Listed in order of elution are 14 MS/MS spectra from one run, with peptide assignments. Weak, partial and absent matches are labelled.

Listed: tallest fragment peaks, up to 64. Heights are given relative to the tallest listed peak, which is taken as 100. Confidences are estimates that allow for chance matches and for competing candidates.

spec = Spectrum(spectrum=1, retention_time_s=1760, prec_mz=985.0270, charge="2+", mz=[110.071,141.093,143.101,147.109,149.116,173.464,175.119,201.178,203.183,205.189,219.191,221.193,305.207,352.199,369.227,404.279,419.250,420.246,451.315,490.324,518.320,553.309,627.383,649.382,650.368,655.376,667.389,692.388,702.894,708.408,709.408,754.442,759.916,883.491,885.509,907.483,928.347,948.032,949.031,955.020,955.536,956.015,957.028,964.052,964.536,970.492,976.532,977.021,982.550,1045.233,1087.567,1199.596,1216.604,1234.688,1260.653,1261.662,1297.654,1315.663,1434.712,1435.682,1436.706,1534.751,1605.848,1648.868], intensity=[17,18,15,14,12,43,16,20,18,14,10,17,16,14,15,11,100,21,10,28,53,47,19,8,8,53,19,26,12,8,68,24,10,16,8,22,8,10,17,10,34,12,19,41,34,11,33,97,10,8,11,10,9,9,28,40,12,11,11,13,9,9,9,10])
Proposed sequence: [+304.2054]-NVHVEVYDRPSPPR, 99%
Annotated peaks: {"419.250": "b1", "709.408": "y6", "655.376": "b3", "518.320": "b2", "553.309": "y5", "1261.662": "b8 isotope", "964.536": "b6-H2O", "976.532": "precursor-NH3^2+", "490.324": "a2", "1260.653": "b8", "692.388": "y6-NH3", "754.442": "b4", "627.383": "a3", "110.071": "immonium H", "175.119": "y1", "883.491": "b5", "369.227": "y3", "352.199": "y3-NH3", "1297.654": "y11-NH3", "970.492": "y8-NH3", "1434.712": "y12-NH3", "982.550": "b6"}

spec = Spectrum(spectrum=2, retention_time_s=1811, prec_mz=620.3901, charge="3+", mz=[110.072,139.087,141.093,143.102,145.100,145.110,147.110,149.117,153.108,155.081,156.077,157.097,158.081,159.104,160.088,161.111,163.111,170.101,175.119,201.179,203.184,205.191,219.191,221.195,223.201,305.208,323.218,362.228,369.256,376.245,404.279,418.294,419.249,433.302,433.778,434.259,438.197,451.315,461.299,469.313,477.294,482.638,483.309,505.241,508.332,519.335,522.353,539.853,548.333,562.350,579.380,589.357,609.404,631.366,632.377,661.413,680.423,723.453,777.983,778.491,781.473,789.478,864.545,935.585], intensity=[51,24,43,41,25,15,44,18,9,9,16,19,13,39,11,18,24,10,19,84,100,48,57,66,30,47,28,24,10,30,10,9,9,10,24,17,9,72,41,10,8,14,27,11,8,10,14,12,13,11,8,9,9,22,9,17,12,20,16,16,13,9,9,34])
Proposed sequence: [+304.2054]-EK[+304.2054]VLTSAAK[+304.2054], 90%
Annotated peaks: {"451.315": "y1", "483.309": "b3^2+", "433.778": "b2^2+", "434.259": "b1", "522.353": "y2", "781.473": "y5", "539.853": "b4^2+", "680.423": "y4", "433.302": "y1-H2O"}

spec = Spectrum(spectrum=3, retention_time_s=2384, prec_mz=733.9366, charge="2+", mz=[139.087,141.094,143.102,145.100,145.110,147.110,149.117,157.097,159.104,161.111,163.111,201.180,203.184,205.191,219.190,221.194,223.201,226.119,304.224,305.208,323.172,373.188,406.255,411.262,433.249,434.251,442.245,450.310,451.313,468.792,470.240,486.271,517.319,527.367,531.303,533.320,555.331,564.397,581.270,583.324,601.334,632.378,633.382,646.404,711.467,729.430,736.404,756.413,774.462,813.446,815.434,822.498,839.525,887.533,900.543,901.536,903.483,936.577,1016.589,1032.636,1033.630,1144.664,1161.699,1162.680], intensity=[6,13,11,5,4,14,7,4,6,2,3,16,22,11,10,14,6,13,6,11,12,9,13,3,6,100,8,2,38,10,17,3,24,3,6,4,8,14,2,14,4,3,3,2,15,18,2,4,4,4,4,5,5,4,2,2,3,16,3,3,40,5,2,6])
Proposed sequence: [+304.2054]-EPPQFIK[+304.2054], 99%
Annotated peaks: {"434.251": "b1", "1033.630": "y6", "451.313": "y1", "517.319": "y6^2+", "470.240": "int PPQF", "936.577": "y5", "711.467": "y3", "564.397": "y2", "583.324": "int PPQFI", "406.255": "a1", "226.119": "int PQ", "323.172": "int PPQ", "468.792": "y5^2+", "373.188": "int PQF", "531.303": "b2", "839.525": "y4", "822.498": "y4-NH3", "756.413": "b4", "486.271": "int PQFI", "903.483": "b5"}

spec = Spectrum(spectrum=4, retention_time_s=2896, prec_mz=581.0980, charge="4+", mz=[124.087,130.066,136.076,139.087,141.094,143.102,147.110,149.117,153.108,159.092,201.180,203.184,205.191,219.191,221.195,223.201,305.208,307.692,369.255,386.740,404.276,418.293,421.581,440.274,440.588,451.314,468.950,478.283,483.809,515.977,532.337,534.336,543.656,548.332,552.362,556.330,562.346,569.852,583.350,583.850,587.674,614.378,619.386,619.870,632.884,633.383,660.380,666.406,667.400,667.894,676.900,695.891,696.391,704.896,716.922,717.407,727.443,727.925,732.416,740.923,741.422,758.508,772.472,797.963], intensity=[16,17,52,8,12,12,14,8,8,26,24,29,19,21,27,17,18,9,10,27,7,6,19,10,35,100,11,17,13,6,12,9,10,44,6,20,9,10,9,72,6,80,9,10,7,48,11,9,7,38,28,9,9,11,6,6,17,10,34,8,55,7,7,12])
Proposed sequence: [+304.2054]-K[+304.2054]TQEAVSELIYK[+304.2054], 99%
Annotated peaks: {"451.314": "y1", "614.378": "y2", "583.850": "b5^2+", "741.422": "b8^2+", "136.076": "immonium Y", "633.383": "b6^2+", "548.332": "b4^2+", "667.894": "b7-H2O^2+", "732.416": "b8-H2O^2+", "676.900": "b7^2+", "483.809": "b3^2+", "797.963": "b9^2+", "369.255": "b1^2+", "307.692": "y2^2+"}

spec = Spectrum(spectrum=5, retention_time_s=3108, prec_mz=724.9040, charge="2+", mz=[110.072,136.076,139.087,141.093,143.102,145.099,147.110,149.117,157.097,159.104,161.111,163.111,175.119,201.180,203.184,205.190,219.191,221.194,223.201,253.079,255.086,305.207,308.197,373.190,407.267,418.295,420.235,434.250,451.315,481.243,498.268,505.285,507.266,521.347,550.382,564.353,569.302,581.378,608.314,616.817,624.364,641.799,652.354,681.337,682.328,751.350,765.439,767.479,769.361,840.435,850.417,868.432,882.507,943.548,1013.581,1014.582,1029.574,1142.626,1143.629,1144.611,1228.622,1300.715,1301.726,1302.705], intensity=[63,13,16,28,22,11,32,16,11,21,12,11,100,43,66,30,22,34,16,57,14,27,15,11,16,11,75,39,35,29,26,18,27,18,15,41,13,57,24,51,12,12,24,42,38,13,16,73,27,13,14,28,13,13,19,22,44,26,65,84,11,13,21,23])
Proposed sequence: [+304.2054]-DFDSVPPIVR, 99%
Annotated peaks: {"175.119": "y1", "420.235": "b1", "767.479": "y7", "581.378": "y5", "1029.574": "y9", "564.353": "y5-NH3", "682.328": "b3", "868.432": "b5", "769.361": "b4", "407.267": "int VPPI", "308.197": "int PPI", "850.417": "b5-H2O", "751.350": "b4-H2O", "882.507": "y8"}

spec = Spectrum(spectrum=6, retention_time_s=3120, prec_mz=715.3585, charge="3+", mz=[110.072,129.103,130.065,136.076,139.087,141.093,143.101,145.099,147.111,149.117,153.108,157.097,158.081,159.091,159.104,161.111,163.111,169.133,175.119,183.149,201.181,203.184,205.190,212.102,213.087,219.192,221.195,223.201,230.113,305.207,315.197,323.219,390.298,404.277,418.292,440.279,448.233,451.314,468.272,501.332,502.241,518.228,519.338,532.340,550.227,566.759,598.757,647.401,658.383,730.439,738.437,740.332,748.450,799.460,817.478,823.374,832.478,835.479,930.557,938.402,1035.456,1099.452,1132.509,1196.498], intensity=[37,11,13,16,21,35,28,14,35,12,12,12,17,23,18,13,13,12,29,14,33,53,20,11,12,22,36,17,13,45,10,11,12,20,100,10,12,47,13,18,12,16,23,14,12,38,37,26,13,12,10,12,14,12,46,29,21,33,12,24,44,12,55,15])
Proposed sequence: [+304.2054]-ITQTSLPPDM[+15.9949]YEC[+57.0215]LR, 99%
Annotated peaks: {"418.292": "b1", "1132.509": "y9-CH4SO", "817.478": "b5-H2O", "1035.456": "y8-CH4SO", "566.759": "y9-CH4SO^2+", "598.757": "y9^2+", "835.479": "b5", "823.374": "y6-CH4SO", "175.119": "y1", "647.401": "b3", "938.402": "y7-CH4SO", "519.338": "b2", "501.332": "b2-H2O", "136.076": "immonium Y", "518.228": "y8-CH4SO^2+", "1196.498": "y9", "748.450": "b4", "390.298": "a1", "448.233": "y3", "930.557": "b6-H2O", "1099.452": "y8", "730.439": "b4-H2O", "740.332": "y5", "550.227": "y8^2+"}

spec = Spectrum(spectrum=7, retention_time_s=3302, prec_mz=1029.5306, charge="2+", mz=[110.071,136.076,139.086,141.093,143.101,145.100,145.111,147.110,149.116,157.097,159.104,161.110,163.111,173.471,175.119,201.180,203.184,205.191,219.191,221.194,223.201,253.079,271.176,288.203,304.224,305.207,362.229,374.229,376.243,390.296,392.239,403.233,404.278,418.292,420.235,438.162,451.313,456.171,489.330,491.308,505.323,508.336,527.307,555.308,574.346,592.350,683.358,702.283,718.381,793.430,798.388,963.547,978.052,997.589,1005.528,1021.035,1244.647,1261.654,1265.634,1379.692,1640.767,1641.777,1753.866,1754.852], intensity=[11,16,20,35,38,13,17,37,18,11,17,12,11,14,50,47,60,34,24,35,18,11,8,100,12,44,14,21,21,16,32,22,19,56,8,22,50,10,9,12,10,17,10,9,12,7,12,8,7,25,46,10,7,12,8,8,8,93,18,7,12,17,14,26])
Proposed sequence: [+304.2054]-ISSSNPYSTVTVDDIR, 99%
Annotated peaks: {"288.203": "y2", "418.292": "b1", "175.119": "y1", "793.430": "b5", "403.233": "y3", "1265.634": "y11", "1641.777": "y15 isotope", "136.076": "immonium Y", "390.296": "a1", "1753.866": "b14-NH3", "1640.767": "y15", "574.346": "b3-H2O", "505.323": "b2", "271.176": "y2-NH3", "1021.035": "precursor-NH3^2+", "1005.528": "y9", "1379.692": "y12", "718.381": "y6", "592.350": "b3"}

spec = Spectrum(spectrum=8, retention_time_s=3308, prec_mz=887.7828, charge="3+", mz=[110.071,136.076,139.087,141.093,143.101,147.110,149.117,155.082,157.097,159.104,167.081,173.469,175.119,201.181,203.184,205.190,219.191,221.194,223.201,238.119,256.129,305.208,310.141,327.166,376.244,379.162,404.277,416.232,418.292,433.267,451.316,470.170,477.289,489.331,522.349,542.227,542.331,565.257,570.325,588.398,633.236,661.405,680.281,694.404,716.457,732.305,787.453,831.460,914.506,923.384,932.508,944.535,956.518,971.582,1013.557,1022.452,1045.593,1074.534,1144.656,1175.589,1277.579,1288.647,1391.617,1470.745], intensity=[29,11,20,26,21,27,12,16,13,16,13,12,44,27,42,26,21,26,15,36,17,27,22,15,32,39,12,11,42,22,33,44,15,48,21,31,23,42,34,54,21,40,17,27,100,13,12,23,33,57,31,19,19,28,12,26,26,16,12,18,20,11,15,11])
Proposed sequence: [+304.2054]-LAVQPSAVEAGGPGTVGWDSSSER, 99%
Annotated peaks: {"716.457": "b4", "923.384": "y8", "588.398": "b3", "489.331": "b2", "175.119": "y1", "565.257": "y5", "418.292": "b1", "238.119": "int PSA-H2O", "971.582": "b7", "1022.452": "y9", "1277.579": "y12", "256.129": "int PSA", "680.281": "y6", "1391.617": "y14"}

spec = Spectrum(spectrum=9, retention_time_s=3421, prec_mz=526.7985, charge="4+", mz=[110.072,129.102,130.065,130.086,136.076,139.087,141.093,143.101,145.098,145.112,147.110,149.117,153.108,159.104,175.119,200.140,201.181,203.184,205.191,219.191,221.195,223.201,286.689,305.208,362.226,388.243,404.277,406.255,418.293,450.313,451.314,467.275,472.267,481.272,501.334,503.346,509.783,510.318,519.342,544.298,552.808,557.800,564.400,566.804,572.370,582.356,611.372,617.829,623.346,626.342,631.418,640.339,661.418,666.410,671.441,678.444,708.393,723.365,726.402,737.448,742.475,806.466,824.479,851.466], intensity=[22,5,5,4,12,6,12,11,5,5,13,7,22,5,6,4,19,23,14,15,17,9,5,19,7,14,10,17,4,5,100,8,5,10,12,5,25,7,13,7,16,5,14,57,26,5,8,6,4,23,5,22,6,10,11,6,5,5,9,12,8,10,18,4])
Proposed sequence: [+304.2054]-TIFASHGNFFNIK[+304.2054], 99%
Annotated peaks: {"451.314": "y1", "566.804": "b8^2+", "509.783": "b7^2+", "110.072": "immonium H", "640.339": "b9^2+", "824.479": "b5", "406.255": "b1", "564.400": "y2", "519.342": "b2", "501.334": "b2-H2O", "737.448": "b4", "481.272": "b6^2+", "666.410": "b3", "806.466": "b5-H2O", "661.418": "y3-NH3", "678.444": "y3", "472.267": "b6-H2O^2+", "557.800": "b8-H2O^2+"}

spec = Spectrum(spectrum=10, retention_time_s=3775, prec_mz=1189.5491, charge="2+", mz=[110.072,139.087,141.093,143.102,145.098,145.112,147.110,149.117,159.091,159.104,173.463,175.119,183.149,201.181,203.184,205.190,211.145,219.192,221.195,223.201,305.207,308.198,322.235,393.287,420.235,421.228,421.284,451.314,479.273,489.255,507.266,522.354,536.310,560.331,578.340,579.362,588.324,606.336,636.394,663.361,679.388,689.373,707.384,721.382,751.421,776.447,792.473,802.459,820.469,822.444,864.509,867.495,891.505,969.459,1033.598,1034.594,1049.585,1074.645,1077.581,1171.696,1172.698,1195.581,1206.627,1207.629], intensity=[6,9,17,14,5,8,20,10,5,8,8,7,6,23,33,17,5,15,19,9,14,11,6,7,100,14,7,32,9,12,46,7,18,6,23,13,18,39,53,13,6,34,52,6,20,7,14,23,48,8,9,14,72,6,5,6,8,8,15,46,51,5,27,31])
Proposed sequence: [+304.2054]-DTFWDVDGSMVPPEWHR, 60%
Annotated peaks: {"420.235": "b1", "175.119": "y1", "110.072": "immonium H", "969.459": "b5", "159.091": "immonium W", "1195.581": "y10"}

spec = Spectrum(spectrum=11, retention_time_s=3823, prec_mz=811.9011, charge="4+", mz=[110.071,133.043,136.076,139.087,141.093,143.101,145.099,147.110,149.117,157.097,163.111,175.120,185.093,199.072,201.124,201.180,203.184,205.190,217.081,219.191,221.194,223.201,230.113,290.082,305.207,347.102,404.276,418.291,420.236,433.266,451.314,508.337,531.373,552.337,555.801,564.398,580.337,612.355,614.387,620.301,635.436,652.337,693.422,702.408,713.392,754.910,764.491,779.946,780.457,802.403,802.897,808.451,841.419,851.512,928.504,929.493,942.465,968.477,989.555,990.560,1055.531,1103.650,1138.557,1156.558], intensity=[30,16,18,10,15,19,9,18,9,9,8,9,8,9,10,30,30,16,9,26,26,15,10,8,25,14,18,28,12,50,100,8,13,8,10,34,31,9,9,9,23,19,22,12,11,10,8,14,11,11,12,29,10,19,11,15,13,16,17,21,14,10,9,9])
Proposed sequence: [+304.2054]-QFLDC[+57.0215]STTQSDLSLC[+57.0215]EGFSEALK[+304.2054], 99%
Annotated peaks: {"451.314": "y1", "433.266": "b1", "564.398": "y2", "580.337": "b2", "808.451": "b4", "635.436": "y3", "693.422": "b3", "851.512": "y5", "968.477": "b5", "133.043": "immonium C(cam)", "347.102": "int C[+57.0215]EG", "780.457": "a4", "1156.558": "b7", "1138.557": "b7-H2O", "764.491": "y4", "552.337": "a2"}

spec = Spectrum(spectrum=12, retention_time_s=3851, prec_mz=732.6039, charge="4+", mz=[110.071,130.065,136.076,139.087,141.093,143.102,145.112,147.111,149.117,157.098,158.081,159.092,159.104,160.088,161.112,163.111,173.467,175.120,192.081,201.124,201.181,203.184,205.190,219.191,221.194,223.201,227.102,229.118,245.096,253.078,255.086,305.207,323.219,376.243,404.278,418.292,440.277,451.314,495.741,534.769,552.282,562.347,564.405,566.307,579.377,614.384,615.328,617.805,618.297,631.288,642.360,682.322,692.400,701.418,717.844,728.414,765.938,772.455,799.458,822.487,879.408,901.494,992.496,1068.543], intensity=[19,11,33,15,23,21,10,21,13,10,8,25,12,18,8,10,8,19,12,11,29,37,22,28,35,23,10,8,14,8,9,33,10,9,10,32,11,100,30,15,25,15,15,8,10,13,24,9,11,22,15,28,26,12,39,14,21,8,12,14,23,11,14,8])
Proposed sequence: [+304.2054]-ASSHSTDLMEAMAM[+15.9949]GSVEASYK[+304.2054], 55%; else [+304.2054]-ASSHSTDLMEAM[+15.9949]AMGSVEASYK[+304.2054], 40%
The site of the modification is ambiguous.
Annotated peaks (top candidate): {"451.314": "y1", "717.844": "b11^2+", "136.076": "immonium Y", "495.741": "b7^2+", "682.322": "b10^2+", "552.282": "b8^2+", "110.071": "immonium H", "614.384": "y2", "701.418": "y3", "901.494": "y5", "617.805": "b9^2+", "376.243": "b1", "772.455": "y4"}

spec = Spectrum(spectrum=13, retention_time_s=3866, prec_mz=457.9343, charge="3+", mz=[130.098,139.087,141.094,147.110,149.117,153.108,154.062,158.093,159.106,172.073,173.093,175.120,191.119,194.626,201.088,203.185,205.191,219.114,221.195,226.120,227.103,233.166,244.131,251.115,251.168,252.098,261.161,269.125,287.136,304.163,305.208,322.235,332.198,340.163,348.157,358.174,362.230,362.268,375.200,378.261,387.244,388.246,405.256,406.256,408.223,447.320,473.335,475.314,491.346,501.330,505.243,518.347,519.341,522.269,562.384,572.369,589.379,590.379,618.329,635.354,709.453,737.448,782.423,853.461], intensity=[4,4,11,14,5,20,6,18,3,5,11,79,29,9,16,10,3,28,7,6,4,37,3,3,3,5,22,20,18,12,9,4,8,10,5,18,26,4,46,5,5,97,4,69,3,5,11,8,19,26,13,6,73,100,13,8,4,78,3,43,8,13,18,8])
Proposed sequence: [+304.2054]-TLAFLFAER, 99%
Annotated peaks: {"522.269": "y4", "175.120": "y1", "590.379": "b3", "519.341": "b2", "375.200": "y3", "635.354": "y5", "233.166": "int FL-CO", "191.119": "int AF-CO", "219.114": "int AF", "261.161": "int FL", "158.093": "y1-NH3", "287.136": "y2-NH3", "782.423": "y6", "358.174": "y3-NH3", "201.088": "int AE", "562.384": "a3", "737.448": "b4", "505.243": "y4-NH3", "304.163": "y2", "173.093": "int AE-CO", "332.198": "int LAF", "853.461": "y7", "572.369": "b3-H2O", "709.453": "a4", "348.157": "int FAE", "618.329": "y5-NH3"}

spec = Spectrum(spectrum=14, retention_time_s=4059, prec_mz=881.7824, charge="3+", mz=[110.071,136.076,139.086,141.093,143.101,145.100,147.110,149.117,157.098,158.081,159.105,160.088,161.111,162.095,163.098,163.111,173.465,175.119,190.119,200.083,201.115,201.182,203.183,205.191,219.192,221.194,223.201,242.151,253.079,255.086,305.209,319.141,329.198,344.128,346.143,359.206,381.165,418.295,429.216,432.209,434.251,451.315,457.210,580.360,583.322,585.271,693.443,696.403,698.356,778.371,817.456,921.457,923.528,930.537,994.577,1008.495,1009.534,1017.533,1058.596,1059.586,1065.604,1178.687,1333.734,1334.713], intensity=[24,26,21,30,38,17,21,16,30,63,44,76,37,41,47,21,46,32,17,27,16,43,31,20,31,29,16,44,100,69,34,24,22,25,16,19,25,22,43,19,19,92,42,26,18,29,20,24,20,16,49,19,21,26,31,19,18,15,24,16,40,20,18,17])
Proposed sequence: [+304.2054]-EATWESVSMM[+15.9949]LQLGGTVIGSAR, 45%; else [+304.2054]-EATWESVSM[+15.9949]MLQLGGTVIGSAR, 45%
The site of the modification is ambiguous.
Annotated peaks (top candidate): {"817.456": "y9", "175.119": "y1", "930.537": "y10", "1058.596": "y11", "1008.495": "b6", "434.251": "b1", "921.457": "b5"}

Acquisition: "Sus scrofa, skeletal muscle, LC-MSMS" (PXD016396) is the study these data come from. Organism(s): Sus scrofa domesticus. Experimental condition: run type: fraction series; strain: Duroc x Landrace x Large White crossbred; material: longissimus dorsi skeletal muscle; multiplexed diets: control (1.31% lysine), lysine deficiency (0.83% lysine), lysine rescue, pooled reference; fraction: 14. Digestion protease: trypsin. Spectra were acquired by HCD fragmentation; the instrument was Orbitrap Fusion.